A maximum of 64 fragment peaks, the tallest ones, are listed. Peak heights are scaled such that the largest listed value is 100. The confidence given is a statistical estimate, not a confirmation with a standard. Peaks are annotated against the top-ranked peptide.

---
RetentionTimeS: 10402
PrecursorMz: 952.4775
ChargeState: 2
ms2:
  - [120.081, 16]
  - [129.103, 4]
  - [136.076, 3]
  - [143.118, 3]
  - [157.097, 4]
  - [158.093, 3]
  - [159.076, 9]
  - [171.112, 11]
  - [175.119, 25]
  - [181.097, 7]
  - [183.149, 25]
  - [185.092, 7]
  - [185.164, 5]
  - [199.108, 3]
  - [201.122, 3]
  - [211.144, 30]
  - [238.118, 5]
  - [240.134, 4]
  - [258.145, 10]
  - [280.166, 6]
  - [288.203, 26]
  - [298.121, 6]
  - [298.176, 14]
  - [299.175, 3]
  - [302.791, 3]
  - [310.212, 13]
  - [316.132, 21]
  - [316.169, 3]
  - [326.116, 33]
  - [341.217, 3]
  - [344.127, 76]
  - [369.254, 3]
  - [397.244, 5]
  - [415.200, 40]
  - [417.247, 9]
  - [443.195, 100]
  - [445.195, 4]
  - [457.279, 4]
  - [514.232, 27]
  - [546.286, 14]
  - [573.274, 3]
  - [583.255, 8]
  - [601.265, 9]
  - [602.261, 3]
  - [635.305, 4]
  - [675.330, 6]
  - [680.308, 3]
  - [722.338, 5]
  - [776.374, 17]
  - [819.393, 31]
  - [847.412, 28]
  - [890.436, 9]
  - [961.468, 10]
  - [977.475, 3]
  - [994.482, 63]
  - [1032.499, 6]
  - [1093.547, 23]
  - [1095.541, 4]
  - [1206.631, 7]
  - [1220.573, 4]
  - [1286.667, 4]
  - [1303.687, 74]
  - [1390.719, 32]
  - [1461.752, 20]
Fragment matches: 120.081 -> F immonium; 143.118 -> int. VA-CO; 157.097 -> int. SP-CO; 158.093 -> y1-NH3; 159.076 -> int. AS; 171.112 -> int. VA; 175.119 -> y1; 183.149 -> int. PL-CO; 185.092 -> int. SP; 201.122 -> int. SI; 211.144 -> int. PL; 240.134 -> int. VAS-H2O; 258.145 -> int. VAS; 280.166 -> int. SPL-H2O; 288.203 -> y2; 298.176 -> int. SPL; 310.212 -> int. PLV; 316.132 -> a3; 326.116 -> b3-H2O; 344.127 -> b3; 397.244 -> int. SPLV; 415.200 -> a4; 417.247 -> y3; 443.195 -> b4; 457.279 -> int. PLVF; 514.232 -> b5; 546.286 -> y4; 583.255 -> b6-H2O; 601.265 -> b6; 675.330 -> y5; 680.308 -> b7-H2O; 776.374 -> y6; 847.412 -> y7; 994.482 -> y8; 1093.547 -> y9; 1206.631 -> y10; 1286.667 -> y11-NH3; 1303.687 -> y11; 1390.719 -> y12; 1461.752 -> y13
First choice: C(+39.99)SIVASPLVFATEEEIR 0.70
Neutral mass: 1902.940 Da

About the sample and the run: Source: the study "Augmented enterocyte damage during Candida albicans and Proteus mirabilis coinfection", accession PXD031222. Organisms in this study: Candida albicans and Proteus mirabilis HI4320. Experimental condition: strain: HI4320; medium: KBM cell culture medium; treatment: none (unconditioned medium); time: 5 h. The peptides result from digestion with trypsin. The instrument in this experiment was Q Exactive HF.